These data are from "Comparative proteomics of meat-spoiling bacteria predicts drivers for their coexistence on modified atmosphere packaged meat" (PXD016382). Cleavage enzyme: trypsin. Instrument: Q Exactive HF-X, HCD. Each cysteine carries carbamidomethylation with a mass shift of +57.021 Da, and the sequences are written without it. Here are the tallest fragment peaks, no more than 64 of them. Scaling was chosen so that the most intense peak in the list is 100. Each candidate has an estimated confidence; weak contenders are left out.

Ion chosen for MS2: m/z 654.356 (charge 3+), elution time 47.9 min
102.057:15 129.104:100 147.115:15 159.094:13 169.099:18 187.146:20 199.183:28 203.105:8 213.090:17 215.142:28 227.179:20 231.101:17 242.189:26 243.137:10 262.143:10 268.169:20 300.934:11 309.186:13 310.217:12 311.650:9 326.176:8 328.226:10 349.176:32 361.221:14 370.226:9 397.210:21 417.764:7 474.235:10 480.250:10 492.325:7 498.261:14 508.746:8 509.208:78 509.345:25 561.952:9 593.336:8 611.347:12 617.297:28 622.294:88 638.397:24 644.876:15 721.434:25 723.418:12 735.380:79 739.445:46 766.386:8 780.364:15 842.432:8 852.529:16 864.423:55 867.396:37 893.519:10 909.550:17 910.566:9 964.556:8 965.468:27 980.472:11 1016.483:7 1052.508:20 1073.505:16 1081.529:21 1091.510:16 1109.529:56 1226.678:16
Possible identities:
  KLPAVETLGSTEIICSDK | 0.99
Modified residues: only the fixed ones | Chemical formula: C84H145N21O30S | Calculated mass: 1960.0187 Da | Bond coverage: 14 of 17 | Source protein: P-type Ca(2+) transporter (RAK27_10050, A0AAW9K9P9) | Location: 316-333 | Species: Carnobacterium maltaromaticum
Peak identities: y(1) at 147.115; y(2) at 262.143; y(3) at 349.176; y(4) at 509.208; y(5) at 622.294; y(5)^2 at 311.650; y(6) at 735.380; y(7) at 864.423; y(8) at 965.468; y(9) at 1052.508; y(10) at 1109.529; b(2) at 242.189; b(5) at 509.345; b(6) at 638.397; b(7) at 739.445; b(7)^2 at 370.226; b(8) at 852.529; b(9) at 909.550; b(12) at 1226.678; y(1)-18 at 129.104; y(8)-18^2 at 474.235; y(10)-18 at 1091.510; b(5)-17 at 492.325; b(7)-18 at 721.434; b(7)-18^2 at 361.221; b(8)-18^2 at 417.764; int. PA at 169.099; int. TL-28 at 187.146; int. II-28 at 199.183; int. ET-28 at 203.105; int. ET-18 at 213.090; int. TL at 215.142; int. II at 227.179; int. ET at 231.101; int. EI at 243.137; int. PAV at 268.169; int. PAVET at 498.261; int. PAVETL at 611.347; Imm-E at 102.057